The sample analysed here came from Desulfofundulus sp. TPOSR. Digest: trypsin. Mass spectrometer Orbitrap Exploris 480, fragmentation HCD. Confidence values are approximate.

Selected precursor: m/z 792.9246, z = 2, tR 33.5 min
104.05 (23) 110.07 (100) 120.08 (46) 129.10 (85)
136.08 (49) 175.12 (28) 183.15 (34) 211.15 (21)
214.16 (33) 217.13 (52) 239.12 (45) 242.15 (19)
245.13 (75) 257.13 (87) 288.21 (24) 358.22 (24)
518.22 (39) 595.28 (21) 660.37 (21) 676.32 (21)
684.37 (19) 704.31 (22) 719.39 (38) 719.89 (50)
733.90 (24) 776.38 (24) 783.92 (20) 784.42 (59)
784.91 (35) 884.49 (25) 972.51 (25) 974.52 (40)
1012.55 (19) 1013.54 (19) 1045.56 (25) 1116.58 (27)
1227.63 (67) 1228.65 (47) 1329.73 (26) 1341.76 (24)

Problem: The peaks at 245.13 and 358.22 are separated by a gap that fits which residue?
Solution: The spacing of 113.09 matches leucine or isoleucine (L/I), whose residue mass is 113.08.

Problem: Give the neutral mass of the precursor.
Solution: It is 1583.835 Da, since (m/z − 1.00728) × 2 gives that value.

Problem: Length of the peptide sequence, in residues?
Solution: 16 residues long.

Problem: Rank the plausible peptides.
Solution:
1. FPIGGTGASITNIVHT | very high

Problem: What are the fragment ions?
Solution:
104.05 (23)[unassigned] 110.07 (100)[imm. H] 120.08 (46)[imm. F] 129.10 (85)[unassigned]
136.08 (49)[unassigned] 175.12 (28)[unassigned] 183.15 (34)[int(PI-CO)] 211.15 (21)[int(PI)]
214.16 (33)[unassigned] 217.13 (52)[a2] 239.12 (45)[y2-H2O] 242.15 (19)[unassigned]
245.13 (75)[b2] 257.13 (87)[y2] 288.21 (24)[unassigned] 358.22 (24)[b3]
518.22 (39)[unassigned] 595.28 (21)[unassigned] 660.37 (21)[unassigned] 676.32 (21)[unassigned]
684.37 (19)[y6] 704.31 (22)[unassigned] 719.39 (38)[y15^2] 719.89 (50)[y15^2 iso1]
733.90 (24)[unassigned] 776.38 (24)[unassigned] 783.92 (20)[parent-H2O^2] 784.42 (59)[parent-NH3^2]
784.91 (35)[unassigned] 884.49 (25)[y8] 972.51 (25)[unassigned] 974.52 (40)[unassigned]
1012.55 (19)[y10] 1013.54 (19)[unassigned] 1045.56 (25)[unassigned] 1116.58 (27)[b12]
1227.63 (67)[y13] 1228.65 (47)[unassigned] 1329.73 (26)[unassigned] 1341.76 (24)[unassigned]

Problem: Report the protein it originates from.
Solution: Dissimilatory sulfite reductase beta subunit (SAMN02745219_00873, A0A1M6DA33, Desulfofundulus thermosubterraneus), residues 133 to 148.

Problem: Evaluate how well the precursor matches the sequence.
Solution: The calculated m/z is 792.9227, so the error is +2.5 ppm.